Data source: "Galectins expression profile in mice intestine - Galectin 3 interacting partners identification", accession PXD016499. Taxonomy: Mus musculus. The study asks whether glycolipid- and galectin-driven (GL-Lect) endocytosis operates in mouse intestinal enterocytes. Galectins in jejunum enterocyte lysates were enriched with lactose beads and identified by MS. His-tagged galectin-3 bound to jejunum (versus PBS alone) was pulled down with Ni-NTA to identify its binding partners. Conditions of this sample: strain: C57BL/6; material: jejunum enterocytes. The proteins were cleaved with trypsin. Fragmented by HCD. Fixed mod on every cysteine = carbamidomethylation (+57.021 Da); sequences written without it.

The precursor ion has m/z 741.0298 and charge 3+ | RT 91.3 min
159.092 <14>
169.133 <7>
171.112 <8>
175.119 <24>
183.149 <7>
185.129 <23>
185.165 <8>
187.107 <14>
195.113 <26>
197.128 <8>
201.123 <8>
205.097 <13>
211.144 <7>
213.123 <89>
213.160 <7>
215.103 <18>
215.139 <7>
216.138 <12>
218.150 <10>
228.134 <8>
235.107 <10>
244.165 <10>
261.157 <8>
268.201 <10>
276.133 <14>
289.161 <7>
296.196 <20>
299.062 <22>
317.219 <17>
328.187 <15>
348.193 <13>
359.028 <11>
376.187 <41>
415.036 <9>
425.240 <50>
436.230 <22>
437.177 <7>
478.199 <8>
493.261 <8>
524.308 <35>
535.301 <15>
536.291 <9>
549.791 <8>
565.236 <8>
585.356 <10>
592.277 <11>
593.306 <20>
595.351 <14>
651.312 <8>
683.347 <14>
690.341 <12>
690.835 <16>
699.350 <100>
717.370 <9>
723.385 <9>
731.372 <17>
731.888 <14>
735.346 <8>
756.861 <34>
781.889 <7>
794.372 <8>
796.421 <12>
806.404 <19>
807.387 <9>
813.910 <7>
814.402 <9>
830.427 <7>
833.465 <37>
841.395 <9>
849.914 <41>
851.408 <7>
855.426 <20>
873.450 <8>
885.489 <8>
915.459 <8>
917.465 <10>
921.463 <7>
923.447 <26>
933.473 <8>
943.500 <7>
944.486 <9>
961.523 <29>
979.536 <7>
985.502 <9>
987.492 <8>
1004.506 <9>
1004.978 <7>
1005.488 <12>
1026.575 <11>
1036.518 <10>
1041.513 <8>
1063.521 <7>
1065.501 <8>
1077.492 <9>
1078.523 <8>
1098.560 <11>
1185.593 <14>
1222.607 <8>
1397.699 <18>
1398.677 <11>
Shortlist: {"[Acetyl]-LGYFSVDPDSHQGQIVFNR": "85%", "none of these": "15%"}
Intensity explained: 51%; Bonds covered: 14 of 18; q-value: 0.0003; Source protein: Glutamine--tRNA ligase (Qars1, Q8BML9); Order taken from the database: L1-G2, P8-D9, G13-I15
Ion assignments:
| m/z | ion |
|---|---|
| 175.119 | y1 |
| 289.161 | y2 |
| 436.230 | y3 |
| 535.301 | y4 |
| 833.465 | y7 |
| 961.523 | y8 |
| 549.791 | y9^2+ |
| 1185.593 | y10 |
| 593.306 | y10^2+ |
| 1397.699 | y12 |
| 699.350 | y12^2+ |
| 756.861 | y13^2+ |
| 806.404 | y14^2+ |
| 849.914 | y15^2+ |
| 923.447 | y16^2+ |
| 1004.978 | y17^2+ |
| 213.123 | b2 |
| 376.187 | b3 |
| 944.486 | y8-NH3 |
| 690.341 | y12-H2O^2+ |
| 690.835 | y12-NH3^2+ |
| 841.395 | y15-NH3^2+ |
| 195.113 | b2-H2O |
| 592.277 | b5-H2O |
| 185.129 | a2 |
| 348.193 | a3 |
| 735.346 | prec-NH3^3+ |
| 185.165 | internal IV-CO |
| 187.107 | internal SV |
| 213.160 | internal IV |
| 215.103 | internal VD |
| 235.107 | internal FS |
| 437.177 | internal PDSH |
| 565.236 | internal PDSHQ |
| 1005.488 | y17^2+ isotope |